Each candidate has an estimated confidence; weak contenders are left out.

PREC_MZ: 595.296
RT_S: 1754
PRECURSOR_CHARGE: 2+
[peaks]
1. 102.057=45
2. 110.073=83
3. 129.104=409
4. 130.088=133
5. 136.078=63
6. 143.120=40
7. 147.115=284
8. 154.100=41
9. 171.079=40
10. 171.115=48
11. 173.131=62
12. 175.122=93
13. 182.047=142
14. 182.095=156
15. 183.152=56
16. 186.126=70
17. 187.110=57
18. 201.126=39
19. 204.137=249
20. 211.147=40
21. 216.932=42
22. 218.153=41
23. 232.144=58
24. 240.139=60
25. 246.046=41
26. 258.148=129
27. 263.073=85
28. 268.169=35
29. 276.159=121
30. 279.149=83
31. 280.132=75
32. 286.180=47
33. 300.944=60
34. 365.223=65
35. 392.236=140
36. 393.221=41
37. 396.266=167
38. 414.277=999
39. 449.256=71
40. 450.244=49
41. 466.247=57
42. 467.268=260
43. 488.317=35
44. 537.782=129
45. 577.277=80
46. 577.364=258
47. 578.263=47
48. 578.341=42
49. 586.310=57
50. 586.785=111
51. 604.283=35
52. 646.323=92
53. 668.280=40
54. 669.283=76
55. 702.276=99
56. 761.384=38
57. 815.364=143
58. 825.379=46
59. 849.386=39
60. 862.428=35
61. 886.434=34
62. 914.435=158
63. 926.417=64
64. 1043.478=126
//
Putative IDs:
  N[Deamidated]ADREDLVEK - firm, 99%
Mods: deamidation on N1
Molecular formula: C48H80N14O21
Intensity explained: 29%
Cleavages seen: 5 of 9
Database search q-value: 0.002
From protein: Aspartyl-tRNA amidotransferase (CKN69_09715, A0A2R7ZZX7)
Location: 69-78
Measured neutral mass: 1188.577 Da
Residues the ladder does not order: A2-D6
Peak labels: {"129.104": "y1-H2O", "147.115": "y1", "914.435": "b8", "815.364": "b7", "130.088": "y1-NH3", "258.148": "y2-H2O", "537.782": "y9^2", "1043.478": "b9", "276.159": "y2", "586.785": "precursor-NH3^2", "702.276": "b6", "102.057": "imm. E", "488.317": "y4", "886.434": "a8"}

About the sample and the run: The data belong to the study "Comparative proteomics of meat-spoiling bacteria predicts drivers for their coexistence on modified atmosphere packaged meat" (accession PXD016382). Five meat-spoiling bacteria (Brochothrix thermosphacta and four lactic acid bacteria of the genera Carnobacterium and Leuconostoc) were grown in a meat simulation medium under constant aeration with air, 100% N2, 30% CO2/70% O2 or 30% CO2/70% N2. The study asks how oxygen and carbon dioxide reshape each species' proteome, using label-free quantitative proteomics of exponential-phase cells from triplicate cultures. Sample conditions: material: bacterial cells; medium: meat simulation medium; time: exponential growth phase. The digestion used trypsin. Peptides were fragmented with HCD and the spectra were recorded on Q Exactive HF-X.